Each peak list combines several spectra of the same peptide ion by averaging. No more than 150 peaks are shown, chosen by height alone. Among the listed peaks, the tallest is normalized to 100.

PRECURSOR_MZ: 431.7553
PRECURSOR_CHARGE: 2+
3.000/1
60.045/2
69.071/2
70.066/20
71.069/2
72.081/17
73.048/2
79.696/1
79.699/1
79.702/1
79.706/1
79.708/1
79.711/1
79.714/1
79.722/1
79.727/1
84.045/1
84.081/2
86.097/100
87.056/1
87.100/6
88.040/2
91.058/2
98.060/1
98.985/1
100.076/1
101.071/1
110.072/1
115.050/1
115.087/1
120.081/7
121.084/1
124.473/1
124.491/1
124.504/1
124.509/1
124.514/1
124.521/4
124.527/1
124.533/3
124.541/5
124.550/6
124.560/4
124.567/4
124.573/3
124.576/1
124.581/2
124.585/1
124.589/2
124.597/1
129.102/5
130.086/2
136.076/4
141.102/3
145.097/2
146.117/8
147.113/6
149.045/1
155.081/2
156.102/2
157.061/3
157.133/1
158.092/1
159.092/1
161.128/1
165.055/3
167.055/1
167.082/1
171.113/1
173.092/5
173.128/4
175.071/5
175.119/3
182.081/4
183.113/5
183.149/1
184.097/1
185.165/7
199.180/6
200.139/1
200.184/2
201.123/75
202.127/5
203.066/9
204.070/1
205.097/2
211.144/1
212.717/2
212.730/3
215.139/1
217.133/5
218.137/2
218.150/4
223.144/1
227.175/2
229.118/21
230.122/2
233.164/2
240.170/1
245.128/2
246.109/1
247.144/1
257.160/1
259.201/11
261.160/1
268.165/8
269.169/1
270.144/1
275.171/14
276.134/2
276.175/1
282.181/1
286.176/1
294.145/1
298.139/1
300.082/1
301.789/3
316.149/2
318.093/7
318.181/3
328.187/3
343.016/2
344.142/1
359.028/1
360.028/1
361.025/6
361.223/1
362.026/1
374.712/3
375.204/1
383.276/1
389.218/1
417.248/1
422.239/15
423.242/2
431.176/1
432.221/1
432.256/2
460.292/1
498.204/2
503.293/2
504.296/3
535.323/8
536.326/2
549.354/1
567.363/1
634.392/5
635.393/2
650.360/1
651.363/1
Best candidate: DLVIFGAK
Estimated confidence: high
Next best: n/a
Mods: none
Formula: C41H67N9O11
Monoisotopic mass: 861.4960 Da
Protein: Glucose-6-phosphate 1-dehydrogenase (zwf, P0AC53)
Taxon: Escherichia coli
Residues the ladder does not order: D1-L2
Peak identities:
72.081 → immonium V
84.081 → immonium K-NH3
86.097 → immonium L/I
87.100 → immonium L/I 13C
88.040 → a(1)
120.081 → immonium F
121.084 → immonium F 13C
129.102 → y(1)-H2O
130.086 → y(1)-NH3
147.113 → y(1)
200.139 → y(2)-H2O
201.123 → a(2)
202.127 → a(2) 13C
205.097 → int FG
218.150 → y(2)
229.118 → b(2)
230.122 → b(2) 13C
233.164 → int IF-CO
257.160 → y(3)-H2O
261.160 → int IF
268.165 → y(5)^2
275.171 → y(3)
276.134 → int FGA
276.175 → y(3) 13C
318.181 → int IFG
328.187 → b(3)
389.218 → int IFGA
417.248 → int VIFG
422.239 → y(4)
423.242 → y(4) 13C
535.323 → y(5)
536.326 → y(5) 13C
634.392 → y(6)
635.393 → y(6) 13C

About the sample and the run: The origin of the sample is Escherichia coli. Fragmentation used: HCD.